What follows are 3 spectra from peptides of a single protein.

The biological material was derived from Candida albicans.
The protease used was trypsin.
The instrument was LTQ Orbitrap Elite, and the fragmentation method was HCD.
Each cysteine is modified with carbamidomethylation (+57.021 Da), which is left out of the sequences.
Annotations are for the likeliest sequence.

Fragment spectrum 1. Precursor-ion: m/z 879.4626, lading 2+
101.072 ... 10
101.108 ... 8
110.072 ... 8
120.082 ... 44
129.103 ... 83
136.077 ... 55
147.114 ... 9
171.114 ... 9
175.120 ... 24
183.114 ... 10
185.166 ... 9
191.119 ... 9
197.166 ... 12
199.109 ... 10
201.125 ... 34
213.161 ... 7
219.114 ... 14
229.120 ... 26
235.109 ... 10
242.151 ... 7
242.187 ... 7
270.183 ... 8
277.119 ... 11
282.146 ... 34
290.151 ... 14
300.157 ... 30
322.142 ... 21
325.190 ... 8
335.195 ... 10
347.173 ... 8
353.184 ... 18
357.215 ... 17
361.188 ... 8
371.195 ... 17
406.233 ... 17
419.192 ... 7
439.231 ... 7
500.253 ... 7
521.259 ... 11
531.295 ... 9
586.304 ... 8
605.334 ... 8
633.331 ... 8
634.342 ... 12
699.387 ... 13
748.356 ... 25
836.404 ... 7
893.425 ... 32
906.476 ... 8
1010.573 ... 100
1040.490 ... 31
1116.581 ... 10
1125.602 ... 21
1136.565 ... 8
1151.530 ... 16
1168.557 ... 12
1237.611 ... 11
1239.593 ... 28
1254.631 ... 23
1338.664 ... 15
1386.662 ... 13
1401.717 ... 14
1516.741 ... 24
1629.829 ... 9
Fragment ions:
* 101.108 = a1
* 120.082 = imm(F)
* 136.077 = imm(Y)
* 175.120 = y1
* 242.187 = b2
* 357.215 = b3
* 439.231 = y3
* 586.304 = y4
* 605.334 = a5
* 633.331 = b5
* 699.387 = y5
* 748.356 = b6
* 1010.573 = y8
* 1125.602 = y9
* 1237.611 = y10-NH3
* 1401.717 = y11
* 1516.741 = y12
* 1629.829 = y13
Top hit: KLDFEDPTILFYTR
Confidence: near certain
Alternatives: none

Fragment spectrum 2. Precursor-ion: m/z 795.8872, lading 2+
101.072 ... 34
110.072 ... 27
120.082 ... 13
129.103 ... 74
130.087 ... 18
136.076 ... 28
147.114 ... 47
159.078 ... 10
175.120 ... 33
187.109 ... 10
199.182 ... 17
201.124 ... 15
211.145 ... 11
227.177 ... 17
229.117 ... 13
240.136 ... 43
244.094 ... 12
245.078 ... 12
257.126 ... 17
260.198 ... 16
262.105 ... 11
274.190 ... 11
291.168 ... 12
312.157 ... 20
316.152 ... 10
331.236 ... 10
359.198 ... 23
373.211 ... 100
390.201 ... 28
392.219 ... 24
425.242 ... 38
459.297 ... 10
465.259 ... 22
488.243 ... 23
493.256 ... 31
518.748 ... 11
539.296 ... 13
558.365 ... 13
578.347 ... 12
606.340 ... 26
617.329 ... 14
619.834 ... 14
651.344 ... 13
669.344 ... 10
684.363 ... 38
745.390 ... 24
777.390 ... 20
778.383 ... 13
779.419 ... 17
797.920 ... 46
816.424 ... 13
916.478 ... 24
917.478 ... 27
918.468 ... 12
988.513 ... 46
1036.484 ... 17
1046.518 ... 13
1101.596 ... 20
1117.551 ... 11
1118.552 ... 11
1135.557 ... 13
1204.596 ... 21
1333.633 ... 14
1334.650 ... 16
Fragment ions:
* 101.072 = imm(Q)
* 159.078 = b2
* 240.136 = b3-H2O
* 244.094 = y2-H2O
* 245.078 = y2-NH3
* 262.105 = y2
* 390.201 = y3
* 617.329 = y6
* 745.390 = y8
* 816.424 = y9
* 917.478 = y10
* 1046.518 = y11
* 1117.551 = y12
* 1118.552 = y12 iso1
* 1204.596 = y13
* 1333.633 = y14
Top hit: ASVESAETAGAGGIKQD
Confidence: near certain
Alternatives: none

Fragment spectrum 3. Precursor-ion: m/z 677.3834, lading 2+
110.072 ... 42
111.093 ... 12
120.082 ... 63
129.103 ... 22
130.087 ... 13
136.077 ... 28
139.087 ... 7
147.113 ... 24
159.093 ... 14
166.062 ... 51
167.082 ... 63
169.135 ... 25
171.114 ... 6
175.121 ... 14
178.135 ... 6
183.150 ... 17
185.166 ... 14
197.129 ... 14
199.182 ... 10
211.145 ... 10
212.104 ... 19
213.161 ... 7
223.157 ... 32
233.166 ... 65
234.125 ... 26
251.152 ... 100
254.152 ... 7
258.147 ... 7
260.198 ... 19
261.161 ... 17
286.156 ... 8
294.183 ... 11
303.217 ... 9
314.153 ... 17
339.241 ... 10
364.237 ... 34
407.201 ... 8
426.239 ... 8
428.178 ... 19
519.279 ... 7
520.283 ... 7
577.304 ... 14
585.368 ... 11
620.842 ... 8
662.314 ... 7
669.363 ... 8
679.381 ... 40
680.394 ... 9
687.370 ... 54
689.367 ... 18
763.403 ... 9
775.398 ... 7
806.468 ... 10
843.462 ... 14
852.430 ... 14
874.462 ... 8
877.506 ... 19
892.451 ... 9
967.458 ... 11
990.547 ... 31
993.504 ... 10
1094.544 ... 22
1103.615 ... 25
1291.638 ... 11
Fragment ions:
* 110.072 = imm(H)
* 120.082 = imm(F)
* 129.103 = y1-H2O
* 130.087 = y1-NH3
* 147.113 = y1
* 223.157 = a2
* 251.152 = b2
* 254.152 = internal GVP
* 260.198 = y2
* 364.237 = b3
* 428.178 = internal PASGD
* 519.279 = y5
* 620.842 = y12(2+)
* 669.363 = y7-H2O
* 687.370 = y7
* 843.462 = y9
* 1103.615 = y11
Top hit: IHLFGVPASGDLK
Confidence: near certain
Alternatives: none

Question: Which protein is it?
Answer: Pho88p (PHO88, A0A1D8PTX9).

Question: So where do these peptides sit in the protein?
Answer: KLDFEDPTILFYTR (20-33), IHLFGVPASGDLK (139-151), ASVESAETAGAGGIKQD (175-191).

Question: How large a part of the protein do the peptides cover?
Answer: 44 of 191 amino acid residues (23%).